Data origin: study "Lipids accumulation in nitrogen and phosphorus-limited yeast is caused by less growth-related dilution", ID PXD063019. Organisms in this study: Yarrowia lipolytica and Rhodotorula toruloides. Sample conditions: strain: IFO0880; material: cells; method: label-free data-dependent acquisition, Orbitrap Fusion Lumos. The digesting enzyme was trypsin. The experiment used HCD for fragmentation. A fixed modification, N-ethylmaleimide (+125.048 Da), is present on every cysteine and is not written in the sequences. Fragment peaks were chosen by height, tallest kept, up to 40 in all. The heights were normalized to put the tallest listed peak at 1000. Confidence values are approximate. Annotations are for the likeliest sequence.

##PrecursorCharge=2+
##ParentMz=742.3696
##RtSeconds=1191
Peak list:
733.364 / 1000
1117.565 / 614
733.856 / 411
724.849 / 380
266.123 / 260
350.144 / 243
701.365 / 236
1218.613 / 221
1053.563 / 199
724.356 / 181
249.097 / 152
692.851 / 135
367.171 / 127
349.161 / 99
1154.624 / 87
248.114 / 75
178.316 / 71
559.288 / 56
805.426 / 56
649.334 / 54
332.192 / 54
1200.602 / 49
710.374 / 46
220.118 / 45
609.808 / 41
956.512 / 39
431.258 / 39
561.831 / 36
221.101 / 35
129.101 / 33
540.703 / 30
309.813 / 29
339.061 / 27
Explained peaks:
129.101	y1-H2O
248.114	b2-H2O
249.097	b2-NH3
266.123	b2
332.192	y3
349.161	b3-H2O
350.144	b3-NH3
367.171	b3
431.258	y4
559.288	y11++
609.808	y12++
649.334	y6
733.364	prec-H2O++
733.856	prec-NH3++
805.426	y8
956.512	y10-CH4SO
1053.563	y11-CH4SO
1117.565	y11
1200.602	y12-H2O
1218.613	y12
Top candidate: QHTPNTGVAM(+15.99)VGQK [probable, 90%]
Mods: oxidation on M10 | Formula: C61H102N20O21S | Error: -0.2 ppm | Share of listed intensity explained: 74% | Backbone bonds with an ion: 6 of 13 | Source protein: Ribosomal protein S16-domain containing protein (FGENESH: predicted gene_13.244, A0A0K3CNJ8) | Position in protein: 69-82 | Protein's organism: Rhodotorula toruloides | Precursor neutral mass: 1482.725 Da